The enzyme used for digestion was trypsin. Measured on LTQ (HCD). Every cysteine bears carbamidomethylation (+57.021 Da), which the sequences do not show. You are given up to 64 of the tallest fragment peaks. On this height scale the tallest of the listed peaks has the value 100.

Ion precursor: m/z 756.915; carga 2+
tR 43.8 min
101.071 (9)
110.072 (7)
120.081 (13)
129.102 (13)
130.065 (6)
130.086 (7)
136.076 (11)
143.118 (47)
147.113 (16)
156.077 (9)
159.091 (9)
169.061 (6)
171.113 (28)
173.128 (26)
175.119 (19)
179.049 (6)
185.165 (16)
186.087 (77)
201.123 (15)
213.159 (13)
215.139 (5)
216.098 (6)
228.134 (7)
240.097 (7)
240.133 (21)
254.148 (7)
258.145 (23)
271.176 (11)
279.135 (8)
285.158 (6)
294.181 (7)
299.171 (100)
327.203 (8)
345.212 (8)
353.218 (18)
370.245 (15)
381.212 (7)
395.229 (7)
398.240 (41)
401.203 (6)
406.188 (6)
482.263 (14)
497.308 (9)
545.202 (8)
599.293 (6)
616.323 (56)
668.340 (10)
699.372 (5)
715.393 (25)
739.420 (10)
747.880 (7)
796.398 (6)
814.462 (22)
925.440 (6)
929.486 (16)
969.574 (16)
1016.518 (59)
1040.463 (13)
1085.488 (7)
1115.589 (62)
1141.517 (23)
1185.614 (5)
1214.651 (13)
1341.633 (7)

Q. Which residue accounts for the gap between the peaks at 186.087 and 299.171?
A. The separation is 113.084, consistent with leucine or isoleucine (L/I) at residue mass 113.084.

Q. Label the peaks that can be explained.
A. 175.119: y1 +R | 406.188: y3 +AC | 616.323: y5 +PI | 715.393: y6 +V | 814.462: y7 +V | 929.486: y8 +D | 1016.518: y9 +S | 1115.589: y10 +V | 1214.651: y11 +V | 186.087: b2 +AN | 299.171: b3 +L | 398.240: b4 +V | 497.308: b5 +V | 699.372: b7 +SD | 599.293: y5-NH3 | 169.061: b2-NH3 | 381.212: b4-NH3 | 271.176: a3 | 370.245: a4 | 185.165: internal LV-CO | 213.159: internal LV | 228.134: internal NL | 327.203: internal NLV | 401.203: internal VVSD

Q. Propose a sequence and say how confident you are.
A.
* ANLVVSDVVPIACR (99%)
Looks chimeric with: GISLTDEQWSTFK (2+, m/z 756.37): 147.113: y1 | 171.113: b2 | 258.145: b3 | 294.181: y2 | 395.229: y3 | 482.263: y4 | 668.340: y5 | 796.398: y6 | 925.440: y7 | 1040.463: y8 | 1141.517: y9 | 1341.633: y11